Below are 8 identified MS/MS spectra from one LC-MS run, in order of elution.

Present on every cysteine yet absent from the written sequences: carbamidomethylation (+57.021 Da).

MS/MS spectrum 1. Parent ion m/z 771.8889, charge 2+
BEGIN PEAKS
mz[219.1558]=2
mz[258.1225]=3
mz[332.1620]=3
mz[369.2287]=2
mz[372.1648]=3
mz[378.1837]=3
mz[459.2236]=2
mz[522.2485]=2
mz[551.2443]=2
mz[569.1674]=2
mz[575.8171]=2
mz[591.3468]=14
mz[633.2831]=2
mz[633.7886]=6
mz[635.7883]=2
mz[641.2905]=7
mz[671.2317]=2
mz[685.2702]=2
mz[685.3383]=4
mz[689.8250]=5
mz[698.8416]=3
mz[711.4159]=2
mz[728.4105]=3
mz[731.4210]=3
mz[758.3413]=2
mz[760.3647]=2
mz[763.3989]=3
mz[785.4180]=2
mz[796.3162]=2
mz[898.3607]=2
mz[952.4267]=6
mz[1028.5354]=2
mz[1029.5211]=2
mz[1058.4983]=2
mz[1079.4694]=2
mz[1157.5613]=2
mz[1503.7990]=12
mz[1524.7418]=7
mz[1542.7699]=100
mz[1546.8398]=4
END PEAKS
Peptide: KAWEQDGHPFSIK, 0.99
Elemental formula: C71H103N19O20 | Calculated monoisotopic mass: 1541.7627 Da | Observed mass: 1541.763 Da | Order not fixed by the main ion series: K1-W3, Q5-D6, P9-I12
Interpreted peaks: 591.35 y5 | 728.41 y6 +H | 785.42 y7 +G | 1028.54 y9 +QD | 1157.56 y10 +E | 758.34 b6 | 952.43 b8 +GH | 698.84 b12++ | 633.28 b11-H2O++ | 633.79 b11-NH3++ | 689.83 b12-H2O++ | 1542.77 p | 332.16 internal PFS

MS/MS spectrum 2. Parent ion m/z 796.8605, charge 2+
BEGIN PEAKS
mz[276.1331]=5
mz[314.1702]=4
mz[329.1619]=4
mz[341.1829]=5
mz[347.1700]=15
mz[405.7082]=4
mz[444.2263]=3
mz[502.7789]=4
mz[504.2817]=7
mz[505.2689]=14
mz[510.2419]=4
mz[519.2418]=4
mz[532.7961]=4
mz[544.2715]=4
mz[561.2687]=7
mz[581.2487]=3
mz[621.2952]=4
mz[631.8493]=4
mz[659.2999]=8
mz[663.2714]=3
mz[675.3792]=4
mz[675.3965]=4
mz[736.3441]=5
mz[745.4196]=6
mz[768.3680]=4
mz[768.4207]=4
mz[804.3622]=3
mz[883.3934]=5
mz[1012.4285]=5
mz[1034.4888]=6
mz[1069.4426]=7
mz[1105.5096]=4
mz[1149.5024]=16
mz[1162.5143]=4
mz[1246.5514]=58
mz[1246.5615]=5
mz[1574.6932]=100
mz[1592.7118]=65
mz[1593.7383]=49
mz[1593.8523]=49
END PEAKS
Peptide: QFAPHEDFDAYPR, 0.99
Elemental formula: C73H97N19O22 | Calculated monoisotopic mass: 1591.7056 Da | Observed mass: 1591.706 Da | Order not fixed by the main ion series: Q1-F2, D9-R13
Interpreted peaks: 621.30 y5 | 768.37 y6 +F | 883.39 y7 +D | 1012.43 y8 +E | 1149.50 y9 +H | 1246.55 y10 +P | 659.30 y11++ +A | 276.13 b2 +QF | 347.17 b3 +A | 444.23 b4 +P | 329.16 b3-H2O | 1069.44 b9-H2O | 1592.71 p

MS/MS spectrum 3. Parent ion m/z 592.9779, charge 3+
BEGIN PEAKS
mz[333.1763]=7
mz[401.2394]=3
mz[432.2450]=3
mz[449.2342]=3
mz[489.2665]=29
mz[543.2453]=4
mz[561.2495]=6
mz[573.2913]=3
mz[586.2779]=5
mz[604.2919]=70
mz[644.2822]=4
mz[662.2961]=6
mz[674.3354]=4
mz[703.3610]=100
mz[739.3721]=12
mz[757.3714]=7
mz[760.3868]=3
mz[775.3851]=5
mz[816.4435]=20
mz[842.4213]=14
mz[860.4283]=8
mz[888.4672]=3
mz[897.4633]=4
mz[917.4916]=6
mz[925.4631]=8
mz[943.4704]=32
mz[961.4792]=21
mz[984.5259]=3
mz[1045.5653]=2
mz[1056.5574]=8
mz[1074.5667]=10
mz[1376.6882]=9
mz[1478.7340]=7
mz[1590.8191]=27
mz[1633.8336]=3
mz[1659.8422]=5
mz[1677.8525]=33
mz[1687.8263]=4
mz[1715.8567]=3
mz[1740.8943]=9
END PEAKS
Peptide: VSITKDDTTIVDGVGEK, 0.99
Elemental formula: C75H129N19O30 | Calculated monoisotopic mass: 1775.9153 Da | Observed mass: 1775.912 Da | Order not fixed by the main ion series: K5-T8, G15-K17
Interpreted peaks: 333.18 y3 +GEK | 432.25 y4 +V | 489.27 y5 +G | 604.29 y6 +D | 703.36 y7 +V | 816.44 y8 +I | 917.49 y9 +T | 1376.69 y13 | 739.37 y14++ +T | 1590.82 y15 +I | 1677.85 y16 +S | 401.24 b4 | 860.43 b8 | 961.48 b9 +T | 1074.57 b10 +I | 586.28 y6-H2O | 1659.84 y16-H2O | 842.42 b8-H2O | 943.47 b9-H2O | 1056.56 b10-H2O

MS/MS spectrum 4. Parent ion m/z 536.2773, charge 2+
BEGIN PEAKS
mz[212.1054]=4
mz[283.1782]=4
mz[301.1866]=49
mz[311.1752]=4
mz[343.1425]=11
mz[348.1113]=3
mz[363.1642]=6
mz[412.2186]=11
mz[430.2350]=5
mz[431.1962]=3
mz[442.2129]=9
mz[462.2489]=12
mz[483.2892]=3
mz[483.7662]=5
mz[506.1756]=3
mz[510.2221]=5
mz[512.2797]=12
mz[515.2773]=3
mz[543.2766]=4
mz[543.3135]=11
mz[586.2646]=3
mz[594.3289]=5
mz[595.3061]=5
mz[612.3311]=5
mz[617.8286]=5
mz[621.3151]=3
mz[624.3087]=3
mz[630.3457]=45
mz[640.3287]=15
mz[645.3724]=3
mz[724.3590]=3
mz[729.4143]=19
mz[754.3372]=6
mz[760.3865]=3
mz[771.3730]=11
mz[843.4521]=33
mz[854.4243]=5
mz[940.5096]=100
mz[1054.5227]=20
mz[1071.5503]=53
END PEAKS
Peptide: MPNVSLEPGK, 0.99
Elemental formula: C46H78N12O15S | Calculated monoisotopic mass: 1070.5430 Da | Observed mass: 1070.540 Da | Order not fixed by the main ion series: P8-K10
Interpreted peaks: 301.19 y3 +PGK | 430.24 y4 +E | 543.31 y5 +L | 630.35 y6 +S | 729.41 y7 +V | 843.45 y8 +N | 940.51 y9 +P | 343.14 b3 +MPN | 442.21 b4 +V | 771.37 b7 +SLE | 283.18 y3-H2O | 412.22 y4-H2O | 612.33 y6-H2O | 462.25 y9-NH3++ | 754.34 b7-NH3 | 1071.55 p | 640.33 internal PNVSLE

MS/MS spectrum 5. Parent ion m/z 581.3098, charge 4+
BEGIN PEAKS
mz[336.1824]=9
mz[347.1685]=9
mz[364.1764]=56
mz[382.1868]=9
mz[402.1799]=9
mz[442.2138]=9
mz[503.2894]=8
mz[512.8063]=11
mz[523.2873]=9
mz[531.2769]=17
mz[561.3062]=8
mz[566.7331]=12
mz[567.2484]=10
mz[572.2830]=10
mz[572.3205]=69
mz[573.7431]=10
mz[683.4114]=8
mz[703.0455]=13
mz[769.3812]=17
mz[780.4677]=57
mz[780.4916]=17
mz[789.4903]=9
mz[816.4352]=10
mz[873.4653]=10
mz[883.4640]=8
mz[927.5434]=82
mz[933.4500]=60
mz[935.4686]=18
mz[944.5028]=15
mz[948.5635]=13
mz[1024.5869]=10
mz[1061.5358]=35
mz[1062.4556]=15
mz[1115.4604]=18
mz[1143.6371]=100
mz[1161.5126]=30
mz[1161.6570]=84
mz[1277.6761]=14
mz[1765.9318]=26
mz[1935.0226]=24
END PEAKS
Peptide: NTTAGIVKFDTIKPSEEMKGR, 0.90
Elemental formula: C100H168N28O33S | Calculated monoisotopic mass: 2321.2049 Da | Observed mass: 2321.210 Da | Order not fixed by the main ion series: N1-T2, T3-A4, G5-K8, F9-I12, P14-R21
Interpreted peaks: 933.45 y8 | 1061.54 y9 +K | 531.28 y9++ | 769.38 y13++ | 1935.02 y17 | 703.05 y19+++ +TA

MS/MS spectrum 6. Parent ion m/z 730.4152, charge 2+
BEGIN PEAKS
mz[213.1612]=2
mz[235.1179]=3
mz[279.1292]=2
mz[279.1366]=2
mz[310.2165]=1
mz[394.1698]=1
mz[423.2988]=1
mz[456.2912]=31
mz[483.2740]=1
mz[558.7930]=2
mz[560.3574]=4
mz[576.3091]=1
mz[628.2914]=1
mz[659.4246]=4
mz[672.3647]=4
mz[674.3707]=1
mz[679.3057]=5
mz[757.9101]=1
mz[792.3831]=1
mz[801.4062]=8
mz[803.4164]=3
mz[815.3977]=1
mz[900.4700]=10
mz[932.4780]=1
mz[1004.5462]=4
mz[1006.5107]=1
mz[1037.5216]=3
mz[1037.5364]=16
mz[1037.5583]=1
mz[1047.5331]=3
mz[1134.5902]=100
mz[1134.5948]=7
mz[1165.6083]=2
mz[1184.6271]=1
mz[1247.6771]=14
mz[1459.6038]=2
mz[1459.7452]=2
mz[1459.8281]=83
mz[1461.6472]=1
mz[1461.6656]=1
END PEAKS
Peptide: LVIPHVETDPALR, 0.99
Elemental formula: C66H110N18O19 | Calculated monoisotopic mass: 1458.8195 Da | Observed mass: 1458.816 Da | Order not fixed by the main ion series: L1-V2, T8-D9, P10-R13
Interpreted peaks: 456.29 y4 | 672.36 y6 +TD | 801.41 y7 +E | 900.47 y8 +V | 1037.54 y9 +H | 1134.59 y10 +P | 1247.68 y11 +I | 213.16 b2 +LV | 423.30 b4 +IP | 560.36 b5 +H | 659.42 b6 +V | 1004.55 b9 +ETD | 558.79 y10-H2O++ | 1459.83 p | 235.12 internal PH | 679.31 internal PHVETD

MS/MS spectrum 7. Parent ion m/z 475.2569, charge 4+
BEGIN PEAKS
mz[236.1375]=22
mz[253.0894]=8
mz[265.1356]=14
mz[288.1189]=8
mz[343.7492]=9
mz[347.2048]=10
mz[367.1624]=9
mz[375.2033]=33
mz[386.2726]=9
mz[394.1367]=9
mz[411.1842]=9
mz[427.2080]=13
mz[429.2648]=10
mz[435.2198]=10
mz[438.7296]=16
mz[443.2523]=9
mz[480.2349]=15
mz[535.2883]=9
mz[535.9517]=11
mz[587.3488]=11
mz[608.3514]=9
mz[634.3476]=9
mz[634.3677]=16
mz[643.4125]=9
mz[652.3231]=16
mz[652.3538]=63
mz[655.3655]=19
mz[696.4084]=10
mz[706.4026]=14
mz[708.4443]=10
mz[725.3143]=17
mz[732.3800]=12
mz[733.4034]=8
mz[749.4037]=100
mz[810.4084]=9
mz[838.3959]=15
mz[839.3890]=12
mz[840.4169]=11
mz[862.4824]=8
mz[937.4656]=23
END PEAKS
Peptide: VPPHMFDLVIPPKHDR, 0.90
Elemental formula: C88H136N24O21S | Calculated monoisotopic mass: 1897.0033 Da | Observed mass: 1896.998 Da | Order not fixed by the main ion series: V1-L8, P12-K13, H14-R16
Interpreted peaks: 427.21 y3 +HDR | 652.35 y5 +PK | 749.40 y6 +P | 375.20 y6++ | 862.48 y7 +I | 937.47 b8 | 634.35 y5-H2O | 732.38 y6-NH3

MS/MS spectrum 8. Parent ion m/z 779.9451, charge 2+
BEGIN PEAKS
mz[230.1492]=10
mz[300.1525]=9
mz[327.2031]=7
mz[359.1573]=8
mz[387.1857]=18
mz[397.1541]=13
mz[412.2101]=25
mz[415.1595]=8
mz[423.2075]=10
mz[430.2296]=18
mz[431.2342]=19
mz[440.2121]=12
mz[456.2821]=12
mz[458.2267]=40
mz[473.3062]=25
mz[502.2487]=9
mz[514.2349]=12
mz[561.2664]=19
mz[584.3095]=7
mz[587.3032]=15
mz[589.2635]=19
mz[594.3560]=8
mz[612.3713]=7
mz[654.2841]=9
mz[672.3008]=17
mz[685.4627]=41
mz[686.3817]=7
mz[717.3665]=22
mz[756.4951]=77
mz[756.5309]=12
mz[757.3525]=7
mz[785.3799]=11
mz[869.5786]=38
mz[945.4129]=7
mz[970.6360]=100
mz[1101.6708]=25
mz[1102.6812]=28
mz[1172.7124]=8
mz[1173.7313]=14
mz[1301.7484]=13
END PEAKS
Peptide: TGVEAMTLAVLNVLK, 0.99
Elemental formula: C69H123N17O21S | Calculated monoisotopic mass: 1557.8800 Da | Observed mass: 1557.876 Da | Order not fixed by the main ion series: T1-V3, V10-L11, N12-K15
Interpreted peaks: 473.31 y4 | 685.46 y6 +VL | 756.50 y7 +A | 869.58 y8 +L | 970.64 y9 +T | 1101.67 y10 +M | 1172.71 y11 +A | 1301.75 y12 +E | 387.19 b4 | 458.23 b5 +A | 589.26 b6 +M | 456.28 y4-NH3 | 440.21 b5-H2O | 672.30 b7-H2O | 785.38 b8-H2O | 230.15 a3 | 430.23 a5 | 561.27 a6 | 300.15 internal VEA | 327.20 internal VLN | 1102.68 y10 13C

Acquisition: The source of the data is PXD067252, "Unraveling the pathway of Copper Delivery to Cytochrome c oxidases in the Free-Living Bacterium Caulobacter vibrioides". Species: Caulobacter vibrioides NA1000. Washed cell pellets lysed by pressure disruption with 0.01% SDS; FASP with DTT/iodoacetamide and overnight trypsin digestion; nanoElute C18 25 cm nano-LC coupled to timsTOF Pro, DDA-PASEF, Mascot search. Recorded for this sample: strain: NA1000; material: whole cells. Enzyme used for proteolysis: trypsin. Source instrument: timsTOF Pro.